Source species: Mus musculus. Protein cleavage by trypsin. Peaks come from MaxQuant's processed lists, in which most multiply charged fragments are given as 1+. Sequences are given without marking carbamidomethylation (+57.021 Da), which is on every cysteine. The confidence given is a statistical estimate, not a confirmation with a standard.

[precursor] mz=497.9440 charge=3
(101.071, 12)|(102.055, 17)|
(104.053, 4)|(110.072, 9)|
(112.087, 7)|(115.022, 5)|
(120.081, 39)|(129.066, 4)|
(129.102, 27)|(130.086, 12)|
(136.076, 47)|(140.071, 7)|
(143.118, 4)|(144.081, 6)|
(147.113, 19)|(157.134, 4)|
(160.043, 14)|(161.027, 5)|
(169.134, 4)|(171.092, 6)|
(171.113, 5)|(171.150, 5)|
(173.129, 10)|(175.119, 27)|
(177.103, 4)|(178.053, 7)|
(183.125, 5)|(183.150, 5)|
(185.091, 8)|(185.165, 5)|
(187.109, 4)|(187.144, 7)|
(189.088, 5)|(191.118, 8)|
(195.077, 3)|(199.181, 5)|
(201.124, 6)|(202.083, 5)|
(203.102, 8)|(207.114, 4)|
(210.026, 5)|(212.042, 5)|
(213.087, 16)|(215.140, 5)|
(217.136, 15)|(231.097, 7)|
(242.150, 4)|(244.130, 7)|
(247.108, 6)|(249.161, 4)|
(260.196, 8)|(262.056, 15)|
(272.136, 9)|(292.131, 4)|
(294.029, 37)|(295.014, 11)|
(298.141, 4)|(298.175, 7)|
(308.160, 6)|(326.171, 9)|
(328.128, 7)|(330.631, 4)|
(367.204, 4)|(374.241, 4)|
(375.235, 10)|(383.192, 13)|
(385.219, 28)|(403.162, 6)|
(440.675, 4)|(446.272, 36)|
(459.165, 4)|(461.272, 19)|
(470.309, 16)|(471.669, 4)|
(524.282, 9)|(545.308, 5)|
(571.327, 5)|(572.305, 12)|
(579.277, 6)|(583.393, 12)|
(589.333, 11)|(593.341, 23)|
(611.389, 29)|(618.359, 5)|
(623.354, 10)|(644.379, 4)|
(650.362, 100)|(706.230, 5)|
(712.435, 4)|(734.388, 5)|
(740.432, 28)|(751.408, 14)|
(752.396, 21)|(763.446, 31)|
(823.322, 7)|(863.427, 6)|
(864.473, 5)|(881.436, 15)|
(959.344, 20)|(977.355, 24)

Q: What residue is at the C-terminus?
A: K = lysine.

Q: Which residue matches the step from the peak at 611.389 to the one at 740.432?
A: That is a gap of 129.043, so it matches glutamate (E) (residue mass 129.043).

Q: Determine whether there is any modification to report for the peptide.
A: No, nothing to report.

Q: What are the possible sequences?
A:
1) RVELIEYQSNIK	99%

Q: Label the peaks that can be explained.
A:
mz,ion
147.113,y(1)
260.196,y(2)
374.241,y(3)
461.272,y(4)
589.333,y(5)
752.396,y(6)
881.436,y(7)
385.219,b(3)
611.389,b(5)
740.432,b(6)
129.102,y(1)-H2O
130.086,y(1)-NH3
571.327,y(5)-H2O
572.305,y(5)-NH3
734.388,y(6)-H2O
863.427,y(7)-H2O
545.308,y(9)-H2O^2
120.081,b(2)-NH3^2
367.204,b(3)-H2O
583.393,a(5)
712.435,a(6)
101.071,Imm-Q
102.055,Imm-E
112.087,Imm-R-NH3
136.076,Imm-Y

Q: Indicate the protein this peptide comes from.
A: Testicular spindle-associated protein SHCBP1L (Shcbp1l, Q3TTP0), residues 300 to 311.